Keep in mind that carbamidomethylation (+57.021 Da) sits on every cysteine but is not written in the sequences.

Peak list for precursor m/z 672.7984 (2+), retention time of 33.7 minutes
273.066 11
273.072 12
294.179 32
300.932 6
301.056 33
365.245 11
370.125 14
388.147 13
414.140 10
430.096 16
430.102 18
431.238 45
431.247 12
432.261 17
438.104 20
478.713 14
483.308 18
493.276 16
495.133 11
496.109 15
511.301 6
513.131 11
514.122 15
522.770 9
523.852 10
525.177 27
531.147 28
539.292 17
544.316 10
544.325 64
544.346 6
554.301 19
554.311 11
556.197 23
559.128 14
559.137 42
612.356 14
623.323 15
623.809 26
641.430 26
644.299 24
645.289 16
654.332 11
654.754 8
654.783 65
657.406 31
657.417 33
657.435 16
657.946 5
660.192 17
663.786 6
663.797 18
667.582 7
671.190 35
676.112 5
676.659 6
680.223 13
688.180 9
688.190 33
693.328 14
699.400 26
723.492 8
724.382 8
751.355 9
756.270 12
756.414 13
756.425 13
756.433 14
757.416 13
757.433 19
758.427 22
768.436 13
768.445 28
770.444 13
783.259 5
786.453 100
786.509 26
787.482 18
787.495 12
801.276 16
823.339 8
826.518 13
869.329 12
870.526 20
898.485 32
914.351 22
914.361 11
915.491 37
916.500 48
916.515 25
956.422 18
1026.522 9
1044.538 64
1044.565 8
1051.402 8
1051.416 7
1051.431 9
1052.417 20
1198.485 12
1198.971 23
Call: GY[Phospho]EEEIIHFK
Chance of being right: 99%
Not ruled out: none in contention
Chemical formula: C59H86N13O21P; Calculated monoisotopic mass: 1343.5799 Da; Error: +1.8 ppm; Matched intensity: 39%; Bonds covered: 9 of 9; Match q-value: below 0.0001; Source protein: DNA repair protein RAD50 (RAD50, Q92878); Species: Homo sapiens; Measured neutral mass: 1343.582 Da
Matched peaks: 786.453 y6; 544.325 y4; 1044.538 y8; 431.238 y3; 559.137 b4; 915.491 y7; 688.190 b5; 301.056 b2; 294.179 y2; 657.406 y5; 531.147 a4; 623.809 p-H3PO4(2+); 644.299 y9(2+); 914.351 b7; 663.797 p-H2O(2+); 430.102 b3; 660.192 a5; 493.276 int EIIH; 801.276 b6; 768.436 y6-H2O; 1198.485 b9; 273.066 a2; 522.770 y8(2+); 1026.522 y8-H2O; 1051.416 b8; 511.301 int IIHF; 783.259 b6-H2O

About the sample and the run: Derived from Homo sapiens. Conditions of this sample: strain: HEK293T; material: cell lysate; extract: TiO2 phosphopeptide enrichment. The protein sample was treated with trypsin for digestion.